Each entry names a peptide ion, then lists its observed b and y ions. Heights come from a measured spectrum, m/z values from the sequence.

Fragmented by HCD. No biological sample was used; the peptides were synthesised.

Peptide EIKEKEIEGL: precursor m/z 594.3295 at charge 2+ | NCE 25
132.102 44 y1
189.123 56 y2
243.134 33 b2
318.166 22 y3
473.266 100 y8++
500.271 44 b4
529.808 78 y9++
688.388 22 y6
757.409 22 b6
817.430 56 y7
870.493 22 b7
945.525 67 y8
999.536 22 b8

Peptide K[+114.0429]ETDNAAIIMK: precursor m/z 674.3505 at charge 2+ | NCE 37
147.113 88 y1
278.153 100 y2
372.188 27 b2
391.237 51 y3
504.321 17 y4
773.342 22 b6
844.380 35 b7
875.466 25 y8
957.464 24 b8
976.513 42 y9
1070.548 14 b9
1105.556 25 y10

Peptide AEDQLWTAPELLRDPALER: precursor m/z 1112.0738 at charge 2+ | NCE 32
175.119 14 y1
201.087 2 b2
304.162 1 y2
316.114 2 b3
444.173 4 b4
541.819 2 y9++
557.257 4 b5
585.336 100 y5
654.867 2 y11++
690.386 2 y12++
700.362 2 y6
740.910 2 y13++
743.336 1 b6
833.949 1 y14++
954.521 18 y16++
1012.034 4 y17++
1308.727 2 y11
1638.812 38 b14